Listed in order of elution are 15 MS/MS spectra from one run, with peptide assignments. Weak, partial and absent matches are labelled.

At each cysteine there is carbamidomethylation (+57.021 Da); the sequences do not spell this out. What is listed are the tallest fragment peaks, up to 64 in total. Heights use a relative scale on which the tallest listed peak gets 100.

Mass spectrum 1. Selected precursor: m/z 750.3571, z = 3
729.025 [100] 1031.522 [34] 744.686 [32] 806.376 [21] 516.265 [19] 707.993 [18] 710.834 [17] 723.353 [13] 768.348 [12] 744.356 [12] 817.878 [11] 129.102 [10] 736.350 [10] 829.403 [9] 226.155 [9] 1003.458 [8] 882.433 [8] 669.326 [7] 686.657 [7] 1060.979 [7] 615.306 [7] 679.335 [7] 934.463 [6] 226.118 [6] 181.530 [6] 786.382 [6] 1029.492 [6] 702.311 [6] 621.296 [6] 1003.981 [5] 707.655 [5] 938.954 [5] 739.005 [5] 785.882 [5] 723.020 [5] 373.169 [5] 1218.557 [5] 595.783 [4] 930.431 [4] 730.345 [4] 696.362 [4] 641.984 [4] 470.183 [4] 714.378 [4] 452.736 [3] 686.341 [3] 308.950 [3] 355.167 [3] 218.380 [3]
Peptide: KDENKVDGM(ox)NAPKGQTGNSSR (almost certain, 99%)
PTMs: oxidation on M9 | Residues whose order the peaks leave open: N4-K5, G8-A11, G14-Q15, T16-R21
Peak identities:
226.12,b2-H2O
226.16,int(PK)
355.17,b3-H2O
373.17,b3
470.18,b4-NH3
516.27,y10 2+
615.31,b5
621.30,y6
696.36,b6-H2O
702.31,y14-NH3 2+
707.66,y20 3+
710.83,y14 2+
714.38,b6
729.03,p-CH4SO 3+
736.35,y15-CH4SO 2+
744.36,p-H2O 3+
744.69,p-NH3 3+
768.35,y15 2+
785.88,y16-CH4SO 2+
786.38,y16-CH4SO 2+ iso1
806.38,y8
817.88,y16 2+
829.40,b7
930.43,y18-NH3 2+
934.46,y9
938.95,y18 2+
1003.46,y19 2+
1031.52,y10
1060.98,y20 2+
1218.56,b11

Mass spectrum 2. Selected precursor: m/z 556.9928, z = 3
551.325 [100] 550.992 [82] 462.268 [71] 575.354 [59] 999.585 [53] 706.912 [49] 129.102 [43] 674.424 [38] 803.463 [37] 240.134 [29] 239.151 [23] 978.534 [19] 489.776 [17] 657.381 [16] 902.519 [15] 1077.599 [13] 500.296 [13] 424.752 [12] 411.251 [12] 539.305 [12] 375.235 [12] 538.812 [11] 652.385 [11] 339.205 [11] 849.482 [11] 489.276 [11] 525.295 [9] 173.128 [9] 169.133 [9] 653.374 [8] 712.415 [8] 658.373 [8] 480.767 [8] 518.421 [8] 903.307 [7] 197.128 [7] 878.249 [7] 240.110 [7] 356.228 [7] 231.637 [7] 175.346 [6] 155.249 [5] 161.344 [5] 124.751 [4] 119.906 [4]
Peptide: QKVGEKPVEVISLSR (almost certain, 99%)
PTMs: none | Residues whose order the peaks leave open: Q1-K2, G4-K6, L13-R15
Peak identities:
169.13,int(PV-CO)
197.13,int(PV)
231.64,y4 2+
239.15,b2-H2O
240.13,b2-NH3
339.21,b3-NH3
356.23,b3
375.24,y3
424.75,b8-H2O 2+
462.27,y4
489.28,b9-H2O 2+
489.78,b9-NH3 2+
500.30,y9 2+
538.81,b10-H2O 2+
539.31,b10-NH3 2+
550.99,p-H2O 3+
551.33,p-NH3 3+
575.35,y5
652.39,b6-H2O
653.37,b6-NH3
657.38,y12 2+
674.42,y6
706.91,y13 2+
803.46,y7
849.48,b8-NH3
902.52,y8
978.53,b9-NH3
999.59,y9
1077.60,b10-NH3

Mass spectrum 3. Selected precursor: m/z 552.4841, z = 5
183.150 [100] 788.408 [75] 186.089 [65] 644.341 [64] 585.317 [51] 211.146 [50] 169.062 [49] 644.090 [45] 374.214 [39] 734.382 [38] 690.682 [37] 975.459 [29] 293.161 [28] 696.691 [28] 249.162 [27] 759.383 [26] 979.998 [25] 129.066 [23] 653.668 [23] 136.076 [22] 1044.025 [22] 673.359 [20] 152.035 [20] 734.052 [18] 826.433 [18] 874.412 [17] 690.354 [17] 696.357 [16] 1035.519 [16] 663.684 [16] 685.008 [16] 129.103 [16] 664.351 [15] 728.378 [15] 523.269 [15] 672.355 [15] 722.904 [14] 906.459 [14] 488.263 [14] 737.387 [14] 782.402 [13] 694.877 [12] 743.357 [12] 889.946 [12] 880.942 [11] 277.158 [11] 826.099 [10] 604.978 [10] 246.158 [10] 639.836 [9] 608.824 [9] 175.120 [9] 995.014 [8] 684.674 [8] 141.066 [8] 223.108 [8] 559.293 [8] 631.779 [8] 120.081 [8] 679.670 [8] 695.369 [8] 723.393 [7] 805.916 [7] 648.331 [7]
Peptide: GQPIYIQFSNHKELKTDSSPNQAR (almost certain, 99%)
PTMs: none | Residues whose order the peaks leave open: G1-Q2, I6-Q7, S9-N10, K12-E13, L14-K15
Peak identities:
120.08,imm. F
136.08,imm. Y
169.06,b2-NH3
175.12,y1
183.15,int(PI-CO)
186.09,b2
211.15,int(PI)
246.16,y2
249.16,int(IY-CO)
277.16,int(IY)
293.16,y5 2+
374.21,y3
488.26,y4
559.29,b5
585.32,y5
608.82,y11 2+
653.67,y17 3+
664.35,y12-H2O 2+
672.36,y6
696.36,b18 3+
696.69,b18 3+ iso1
728.38,y13-H2O 2+
734.05,y19 3+
734.38,y19 3+ iso1
737.39,y13 2+
759.38,y7
788.41,y20 3+
805.92,y14 2+
826.10,y21 3+
826.43,y21 3+ iso1
874.41,y8
906.46,y16 2+
975.46,y9
980.00,y17 2+
1035.52,b18-NH3 2+
1044.03,b18 2+

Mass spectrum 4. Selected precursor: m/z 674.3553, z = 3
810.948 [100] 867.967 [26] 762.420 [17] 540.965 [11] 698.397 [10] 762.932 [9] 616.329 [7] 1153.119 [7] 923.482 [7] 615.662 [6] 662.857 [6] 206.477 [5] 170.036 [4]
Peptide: ASQNPGAAQPRDVALLQER (about even, 60%)
Peak identities:
698.40,y12 2+
762.42,y14 2+
810.95,y15 2+
867.97,y16 2+
923.48,y17-NH3 2+

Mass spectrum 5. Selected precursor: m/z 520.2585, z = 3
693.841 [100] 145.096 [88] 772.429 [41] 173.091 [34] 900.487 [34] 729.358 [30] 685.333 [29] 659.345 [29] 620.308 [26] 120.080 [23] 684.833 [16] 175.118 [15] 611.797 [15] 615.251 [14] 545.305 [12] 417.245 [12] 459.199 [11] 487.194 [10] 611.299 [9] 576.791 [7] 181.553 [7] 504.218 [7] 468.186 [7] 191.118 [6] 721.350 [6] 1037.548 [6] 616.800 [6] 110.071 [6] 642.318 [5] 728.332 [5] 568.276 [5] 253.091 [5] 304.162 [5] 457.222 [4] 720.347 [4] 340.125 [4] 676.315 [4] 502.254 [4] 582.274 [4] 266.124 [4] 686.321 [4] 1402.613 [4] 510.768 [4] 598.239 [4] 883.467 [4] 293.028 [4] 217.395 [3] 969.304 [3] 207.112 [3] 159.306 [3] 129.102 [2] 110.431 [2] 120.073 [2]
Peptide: TAFSDHQLNQLER (almost certain, 99%)
PTMs: none | Residues whose order the peaks leave open: none
Peak identities:
110.07,imm. H
120.08,imm. F
145.10,a2
173.09,b2
175.12,y1
253.09,int(DH)
266.12,int(HQ)
304.16,y2
340.13,int(SDH)
417.25,y3
468.19,int(SDHQ)
487.19,int(FSDH)
510.77,y8-NH3 2+
545.31,y4
568.28,y9-NH3 2+
576.79,y9 2+
611.30,y10-H2O 2+
611.80,y10-NH3 2+
620.31,y10 2+
642.32,y5-NH3
659.35,y5
684.83,y11-H2O 2+
685.33,y11-NH3 2+
693.84,y11 2+
720.35,y12-H2O 2+
729.36,y12 2+
772.43,y6
883.47,y7-NH3
900.49,y7
1037.55,y8

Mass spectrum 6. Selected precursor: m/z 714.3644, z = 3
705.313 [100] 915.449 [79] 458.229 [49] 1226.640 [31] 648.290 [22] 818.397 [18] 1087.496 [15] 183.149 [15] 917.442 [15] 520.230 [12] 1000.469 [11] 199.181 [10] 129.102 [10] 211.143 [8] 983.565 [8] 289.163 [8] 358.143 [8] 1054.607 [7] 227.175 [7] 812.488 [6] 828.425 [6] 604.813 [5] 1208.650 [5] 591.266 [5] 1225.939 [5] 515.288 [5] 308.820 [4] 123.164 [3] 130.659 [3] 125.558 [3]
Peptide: LIKVESAAGGGAGDPLGGACAGGR (highly likely, 90%)
PTMs: only the fixed ones | Residues whose order the peaks leave open: K3-A8, G9-A12, G13-D14, C20-A21, G22-R24
Peak identities:
183.15,int(PL-CO)
199.18,a2
211.14,int(PL)
227.18,b2
289.16,y3
458.23,y10 2+
520.23,y5
591.27,y6
604.81,b14-H2O 2+
648.29,y7
705.31,y8
812.49,b8
818.40,y9
915.45,y10
1087.50,y12
1226.64,b14

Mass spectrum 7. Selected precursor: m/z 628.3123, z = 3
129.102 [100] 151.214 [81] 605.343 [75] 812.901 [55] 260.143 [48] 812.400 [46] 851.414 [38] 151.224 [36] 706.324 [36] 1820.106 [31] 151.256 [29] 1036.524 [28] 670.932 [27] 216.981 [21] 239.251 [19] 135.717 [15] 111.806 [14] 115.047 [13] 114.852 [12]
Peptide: MKLVMEDGKMDPVAYR (highly likely, 90%)
PTMs: none | Residues whose order the peaks leave open: M1-K2, L3-V4, M5-D7, G8-K9, M10-D11, P12-R16
Peak identities:
260.14,b2
605.34,y5
706.32,y12 2+
812.40,y14 2+
812.90,y14 2+ iso1
851.41,y7
1036.52,y9

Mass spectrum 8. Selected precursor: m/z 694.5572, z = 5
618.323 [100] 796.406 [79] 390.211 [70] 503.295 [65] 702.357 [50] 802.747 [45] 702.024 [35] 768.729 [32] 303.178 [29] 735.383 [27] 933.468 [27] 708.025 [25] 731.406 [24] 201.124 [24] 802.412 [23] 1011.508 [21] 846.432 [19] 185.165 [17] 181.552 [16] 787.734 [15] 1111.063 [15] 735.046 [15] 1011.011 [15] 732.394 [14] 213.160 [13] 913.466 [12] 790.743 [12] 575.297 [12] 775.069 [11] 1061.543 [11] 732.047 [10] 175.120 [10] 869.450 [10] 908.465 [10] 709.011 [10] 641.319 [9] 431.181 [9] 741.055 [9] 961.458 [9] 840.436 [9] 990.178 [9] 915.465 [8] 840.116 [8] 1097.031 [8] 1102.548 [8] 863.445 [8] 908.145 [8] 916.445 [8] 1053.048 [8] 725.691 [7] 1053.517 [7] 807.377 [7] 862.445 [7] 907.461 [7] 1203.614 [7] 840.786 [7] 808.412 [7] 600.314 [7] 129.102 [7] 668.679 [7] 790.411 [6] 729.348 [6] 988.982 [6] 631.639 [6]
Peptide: LVTAKTESVQYDHPNHTVTVTTISDLDLSGAR (highly likely, 90%)
PTMs: none | Residues whose order the peaks leave open: L1-V2, T3-T17, G30-A31
Peak identities:
175.12,y1
185.17,a2
201.12,int(VT)
213.16,b2
303.18,y3
390.21,y4
431.18,int(SDLD)
503.30,y5
600.31,y6-H2O
618.32,y6
641.32,b17 3+
708.03,b19 3+
731.41,y7
741.06,b20 3+
808.41,b22 3+
846.43,y8
913.47,b25 3+
915.47,y9-H2O
916.45,y9-NH3
933.47,y9
1011.01,b18 2+
1011.51,b18 2+ iso1
1061.54,b19 2+
1102.55,b20-NH3 2+
1111.06,b20 2+

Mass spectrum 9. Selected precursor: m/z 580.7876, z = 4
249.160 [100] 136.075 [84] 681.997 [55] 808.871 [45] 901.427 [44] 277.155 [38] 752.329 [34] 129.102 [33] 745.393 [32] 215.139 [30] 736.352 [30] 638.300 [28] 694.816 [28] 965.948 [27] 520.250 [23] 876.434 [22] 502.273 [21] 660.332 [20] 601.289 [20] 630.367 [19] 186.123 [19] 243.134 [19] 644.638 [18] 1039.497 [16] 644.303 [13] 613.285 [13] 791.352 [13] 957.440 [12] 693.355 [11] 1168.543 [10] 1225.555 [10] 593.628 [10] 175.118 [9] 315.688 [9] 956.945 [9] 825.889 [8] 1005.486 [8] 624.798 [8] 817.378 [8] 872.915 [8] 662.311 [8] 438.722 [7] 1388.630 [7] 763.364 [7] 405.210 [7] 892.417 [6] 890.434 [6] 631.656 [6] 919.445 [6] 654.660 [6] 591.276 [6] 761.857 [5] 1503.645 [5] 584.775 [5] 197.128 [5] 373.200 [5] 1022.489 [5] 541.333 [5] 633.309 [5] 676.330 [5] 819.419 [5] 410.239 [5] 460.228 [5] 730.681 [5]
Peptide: IYLEGKIDYGEYMDKNNVR (almost certain, 99%)
PTMs: none | Residues whose order the peaks leave open: N16-V18
Peak identities:
136.08,imm. Y
175.12,y1
186.12,int(GK)
215.14,int(LE-CO)
243.13,int(LE)
249.16,a2
277.16,b2
315.69,y5 2+
373.20,y6 2+
438.72,y7 2+
502.27,y4
520.25,y8 2+
584.78,y9 2+
601.29,y15 3+
613.29,y10 2+
630.37,y5
644.30,y16 3+
644.64,y16 3+ iso1
682.00,y17 3+
694.82,y11 2+
736.35,y18 3+
745.39,y6
752.33,y12 2+
808.87,y13 2+
872.92,y14 2+
876.43,y7
892.42,y15-H2O 2+
901.43,y15 2+
956.95,y16-H2O 2+
957.44,y16-NH3 2+
965.95,y16 2+
1022.49,y17 2+
1039.50,y8
1168.54,y9
1225.56,y10
1388.63,y11
1503.65,y12

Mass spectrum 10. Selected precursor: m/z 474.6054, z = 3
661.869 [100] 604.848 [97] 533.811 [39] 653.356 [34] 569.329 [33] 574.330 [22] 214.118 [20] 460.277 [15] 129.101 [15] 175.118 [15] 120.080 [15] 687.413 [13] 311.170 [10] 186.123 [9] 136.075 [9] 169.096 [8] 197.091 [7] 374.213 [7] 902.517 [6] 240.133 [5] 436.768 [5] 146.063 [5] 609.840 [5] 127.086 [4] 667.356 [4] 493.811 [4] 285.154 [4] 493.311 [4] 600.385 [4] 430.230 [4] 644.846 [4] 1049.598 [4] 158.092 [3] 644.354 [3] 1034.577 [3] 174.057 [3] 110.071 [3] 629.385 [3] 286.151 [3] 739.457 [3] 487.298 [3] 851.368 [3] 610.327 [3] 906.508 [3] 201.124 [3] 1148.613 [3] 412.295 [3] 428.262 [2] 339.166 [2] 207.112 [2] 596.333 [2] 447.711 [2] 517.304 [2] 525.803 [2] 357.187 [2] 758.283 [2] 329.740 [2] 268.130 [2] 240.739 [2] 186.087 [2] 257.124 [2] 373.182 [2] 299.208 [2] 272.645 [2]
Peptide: VNAAFYRLLAQR (almost certain, 99%)
PTMs: none | Residues whose order the peaks leave open: Y6-R7, A10-Q11
Peak identities:
120.08,imm. F
136.08,imm. Y
158.09,y1-NH3
175.12,y1
186.09,int(NA)
186.12,a2
197.09,b2-NH3
214.12,b2
257.12,int(NAA)
268.13,b3-NH3
285.15,b3
286.15,y2-NH3
339.17,b4-NH3
357.19,y3-NH3
374.21,y3
460.28,y7 2+
487.30,y4
533.81,y8 2+
569.33,y9 2+
596.33,y10-NH3 2+
600.39,y5
604.85,y10 2+
653.36,y11-NH3 2+
661.87,y11 2+
739.46,y6-NH3
902.52,y7-NH3
1049.60,y8-NH3

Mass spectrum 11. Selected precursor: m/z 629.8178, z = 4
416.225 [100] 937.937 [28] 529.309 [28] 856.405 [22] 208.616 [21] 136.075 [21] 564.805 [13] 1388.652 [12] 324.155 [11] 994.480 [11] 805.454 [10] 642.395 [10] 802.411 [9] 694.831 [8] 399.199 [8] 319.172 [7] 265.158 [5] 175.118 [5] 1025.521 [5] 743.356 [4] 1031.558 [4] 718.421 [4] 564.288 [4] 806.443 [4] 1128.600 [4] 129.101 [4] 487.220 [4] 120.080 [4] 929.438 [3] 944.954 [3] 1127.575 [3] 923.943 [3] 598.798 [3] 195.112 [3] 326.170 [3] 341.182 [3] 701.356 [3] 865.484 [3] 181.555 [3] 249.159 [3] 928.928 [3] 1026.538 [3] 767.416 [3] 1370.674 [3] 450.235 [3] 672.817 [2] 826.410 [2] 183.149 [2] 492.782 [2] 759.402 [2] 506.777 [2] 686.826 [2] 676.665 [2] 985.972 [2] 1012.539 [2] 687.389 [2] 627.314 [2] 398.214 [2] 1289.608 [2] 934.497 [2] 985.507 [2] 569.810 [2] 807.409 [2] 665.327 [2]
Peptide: KKGLEMDPIDCTPPEYILPGSR (almost certain, 99%)
PTMs: only the fixed ones | Residues whose order the peaks leave open: G3-M6, C11-T12, G20-S21
Peak identities:
129.10,b2 2+
136.08,imm. Y
175.12,y1
195.11,int(PP)
208.62,y4 2+
265.16,y5 2+
319.17,y3
324.16,int(PPE)
326.17,int(DPI)
398.21,y4-H2O
399.20,y4-NH3
416.23,y4
450.24,b8 2+
487.22,int(PPEY)
506.78,b9 2+
529.31,y5
564.29,b10 2+
564.81,y10 2+
642.40,y6
686.83,y12-NH3 2+
687.39,b6
694.83,b12 2+
743.36,b13 2+
802.41,b7
805.45,y7
856.41,b15 2+
928.93,b16-H2O 2+
934.50,y8
937.94,b16 2+
985.97,b17-NH3 2+
994.48,b17 2+
1012.54,b9
1031.56,y9
1127.58,b10
1128.60,y10
1388.65,b12

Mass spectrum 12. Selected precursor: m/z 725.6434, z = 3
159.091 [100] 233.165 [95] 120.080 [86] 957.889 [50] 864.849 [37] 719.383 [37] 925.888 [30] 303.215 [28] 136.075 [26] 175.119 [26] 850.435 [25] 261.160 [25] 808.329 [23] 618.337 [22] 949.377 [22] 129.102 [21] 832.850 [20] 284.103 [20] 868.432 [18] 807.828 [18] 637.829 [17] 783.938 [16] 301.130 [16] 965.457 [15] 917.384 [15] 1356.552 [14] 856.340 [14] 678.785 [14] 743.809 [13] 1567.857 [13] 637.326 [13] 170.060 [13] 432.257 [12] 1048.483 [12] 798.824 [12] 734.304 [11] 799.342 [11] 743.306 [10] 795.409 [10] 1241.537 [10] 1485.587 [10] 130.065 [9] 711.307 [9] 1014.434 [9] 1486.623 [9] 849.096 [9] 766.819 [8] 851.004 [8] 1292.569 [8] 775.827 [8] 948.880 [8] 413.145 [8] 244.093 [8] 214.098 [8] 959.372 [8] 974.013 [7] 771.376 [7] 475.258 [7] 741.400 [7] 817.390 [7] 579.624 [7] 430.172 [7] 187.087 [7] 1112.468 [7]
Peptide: FLWNEEDEM(ox)DMTWEKR (almost certain, 99%)
PTMs: oxidation on M9 | Residues whose order the peaks leave open: E8-M9
Peak identities:
120.08,imm. F
159.09,imm. W
175.12,y1
233.17,a2
244.09,int(NE)
261.16,b2
301.13,int(WN)
303.22,y2
430.17,int(WNE)
432.26,y3
618.34,y4
678.79,y10 2+
711.31,y11-CH4SO 2+
719.38,y5
734.30,y11-H2O 2+
743.31,y11 2+
743.81,y11 2+ iso1
775.83,y12-CH4SO 2+
798.82,y12-H2O 2+
807.83,y12 2+
808.33,y12 2+ iso1
832.85,y13-CH4SO 2+
850.44,y6
856.34,y13-NH3 2+
864.85,y13 2+
917.38,b7-NH3
925.89,y14-CH4SO 2+
948.88,y14-H2O 2+
949.38,y14-NH3 2+
957.89,y14 2+
965.46,y7
1014.43,y15 2+
1241.54,y9
1292.57,y10-CH4SO
1356.55,y10
1485.59,y11

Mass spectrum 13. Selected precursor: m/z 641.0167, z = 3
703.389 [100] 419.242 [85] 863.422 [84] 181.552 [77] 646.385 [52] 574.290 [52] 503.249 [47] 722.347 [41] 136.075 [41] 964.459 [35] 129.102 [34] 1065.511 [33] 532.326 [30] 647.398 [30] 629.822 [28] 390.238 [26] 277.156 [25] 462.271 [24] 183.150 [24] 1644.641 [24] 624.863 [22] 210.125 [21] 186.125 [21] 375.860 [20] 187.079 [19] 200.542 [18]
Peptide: GKLYLAPLTTCGNLPFR (almost certain, 99%)
PTMs: only the fixed ones | Residues whose order the peaks leave open: G1-K2, L3-Y4, L5-A6, P7-L8, G12-N13, P15-R17
Peak identities:
136.08,imm. Y
186.13,b2
210.13,y3 2+
277.16,int(LY)
390.24,int(LYL)
419.24,y3
462.27,b4
532.33,y4
629.82,b12-NH3 2+
646.39,b6
703.39,y6
863.42,y7
964.46,y8
1065.51,y9

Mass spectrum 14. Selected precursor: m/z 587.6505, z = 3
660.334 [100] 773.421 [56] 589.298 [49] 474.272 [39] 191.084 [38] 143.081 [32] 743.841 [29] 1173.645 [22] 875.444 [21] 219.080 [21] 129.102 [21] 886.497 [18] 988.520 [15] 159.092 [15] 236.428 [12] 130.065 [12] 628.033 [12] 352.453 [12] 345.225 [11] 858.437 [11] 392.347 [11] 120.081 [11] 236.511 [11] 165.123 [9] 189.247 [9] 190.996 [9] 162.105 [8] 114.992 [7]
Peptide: SMLQKTWLLADEGLR (almost certain, 99%)
PTMs: none | Residues whose order the peaks leave open: S1-M2, L3-K5, T6-W7, G13-R15
Peak identities:
159.09,imm. W
191.08,a2
219.08,b2
345.23,y3
474.27,y4
589.30,y5
660.33,y6
773.42,y7
875.44,b7
886.50,y8
988.52,b8
1173.65,y10

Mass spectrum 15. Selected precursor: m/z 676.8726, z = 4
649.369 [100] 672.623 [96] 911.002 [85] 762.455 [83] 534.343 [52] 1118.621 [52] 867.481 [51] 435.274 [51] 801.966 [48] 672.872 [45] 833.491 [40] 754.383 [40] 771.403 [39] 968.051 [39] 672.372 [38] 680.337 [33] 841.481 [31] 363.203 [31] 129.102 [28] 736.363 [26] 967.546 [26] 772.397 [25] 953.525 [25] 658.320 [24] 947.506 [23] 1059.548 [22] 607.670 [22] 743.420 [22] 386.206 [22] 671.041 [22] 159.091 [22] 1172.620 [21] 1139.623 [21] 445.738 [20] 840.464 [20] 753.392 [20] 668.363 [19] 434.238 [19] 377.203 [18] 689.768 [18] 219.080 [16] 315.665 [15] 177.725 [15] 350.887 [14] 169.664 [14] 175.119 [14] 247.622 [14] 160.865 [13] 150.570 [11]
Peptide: QSKNEALLSMVEKKGDLALDVLFR (almost certain, 99%)
PTMs: none | Residues whose order the peaks leave open: Q1-A6, V11-K14, G15-L17, L22-F23
Peak identities:
175.12,y1
219.08,int(SM)
377.20,b7-H2O 2+
386.21,b7 2+
434.24,b8-NH3 2+
435.27,y3
534.34,y4
607.67,y16 3+
649.37,y5
658.32,b6
672.37,p-H2O 4+
672.62,p-NH3 4+
672.87,p-NH3 4+ iso1
743.42,y13-H2O 2+
753.39,b7-H2O
754.38,b7-NH3
762.46,y6
771.40,b7
801.97,y14 2+
833.49,y7
867.48,y15 2+
911.00,y16 2+
967.55,y17 2+
968.05,y17 2+ iso1
1118.62,y10

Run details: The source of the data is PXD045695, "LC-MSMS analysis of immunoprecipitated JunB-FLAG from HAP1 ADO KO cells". The sample derives from Homo sapiens. The study asks whether N-terminal cysteine proteins are acetylated by NatA or oxidised by the oxygen-sensing enzyme ADO. Here, FLAG-tagged JunB was immunoprecipitated from ADO knockout HAP1 cells treated with control siRNA or siRNA against NAA10 or NAA20, with two biological replicates each. The JunB N-terminal acetylation status was then determined by LC-MS/MS. Recorded for this sample: strain: HAP1; material: cells; genotype: ADO knockout, transfected with JUNB-FLAG plasmid; health: chronic myelogenous leukemia derived cell line; treatment: non-targeting control siRNA; dose: 25 nM siRNA; medium: IMDM; extract: JUNB-FLAG immunoprecipitation (Flag-Trap), Arg-C digest. Spectra from Orbitrap Eclipse, fragmentation method HCD.